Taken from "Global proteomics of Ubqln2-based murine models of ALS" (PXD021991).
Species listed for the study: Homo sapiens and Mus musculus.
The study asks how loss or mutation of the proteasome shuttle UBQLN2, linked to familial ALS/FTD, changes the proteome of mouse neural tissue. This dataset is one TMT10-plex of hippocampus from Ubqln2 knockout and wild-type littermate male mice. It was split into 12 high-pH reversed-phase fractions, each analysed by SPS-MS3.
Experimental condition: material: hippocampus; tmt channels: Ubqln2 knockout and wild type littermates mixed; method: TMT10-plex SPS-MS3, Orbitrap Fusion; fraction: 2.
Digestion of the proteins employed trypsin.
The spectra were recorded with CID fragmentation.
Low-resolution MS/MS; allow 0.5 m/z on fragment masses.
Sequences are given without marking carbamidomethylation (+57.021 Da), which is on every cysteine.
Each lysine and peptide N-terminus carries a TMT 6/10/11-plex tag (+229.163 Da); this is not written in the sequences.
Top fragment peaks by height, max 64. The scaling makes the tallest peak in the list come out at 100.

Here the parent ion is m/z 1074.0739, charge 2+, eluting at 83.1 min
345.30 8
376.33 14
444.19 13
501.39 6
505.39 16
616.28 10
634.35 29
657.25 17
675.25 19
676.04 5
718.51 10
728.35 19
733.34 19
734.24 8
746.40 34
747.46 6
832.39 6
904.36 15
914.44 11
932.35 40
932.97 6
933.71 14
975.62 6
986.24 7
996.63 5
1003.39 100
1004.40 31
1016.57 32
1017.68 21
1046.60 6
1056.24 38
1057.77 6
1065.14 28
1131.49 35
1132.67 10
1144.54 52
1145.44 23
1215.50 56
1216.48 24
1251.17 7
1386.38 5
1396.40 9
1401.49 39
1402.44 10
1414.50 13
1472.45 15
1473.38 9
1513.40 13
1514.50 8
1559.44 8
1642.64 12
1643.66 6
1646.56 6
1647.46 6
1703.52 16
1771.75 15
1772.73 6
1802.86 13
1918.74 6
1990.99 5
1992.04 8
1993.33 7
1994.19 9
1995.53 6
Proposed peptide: DVGSSAWAAGPSVVEEK (very strong)
Modified residues: only the fixed ones
Calculated monoisotopic mass: 2146.1312 Da
Mass error: +1.0 ppm
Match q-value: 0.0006
Species: Mus musculus
Neutral mass: 2146.133 Da
Stretches of unproven order: A9-G10, P11-S12
Fragment matches:
y1	376.33
y2	505.39
y3	634.35
y4	733.34
y5	832.39
y7	1016.57
y9	1144.54
y10	1215.50
y11	1401.49
y12	1472.45
y14	1646.56
y15	1703.52
y16	1802.86
b1	345.30
b2	444.19
b3	501.39
b5	675.25
b6	746.40
b7	932.35
b8	1003.39
b10	1131.49
b13	1414.50
b15	1642.64
b16	1771.75
y3-18	616.28
b5-18	657.25
b6-18	728.35
b7-18	914.44
a7	904.36
a9	1046.60
p-18^2	1065.14
y4 iso1	734.24
b6 iso1	747.46
b8 iso1	1004.40
y7 iso1	1017.68
b10 iso1	1132.67
y9 iso1	1145.44
y10 iso1	1216.48
y11 iso1	1402.44
y12 iso1	1473.38
b15 iso1	1643.66
y14 iso1	1647.46
b16 iso1	1772.73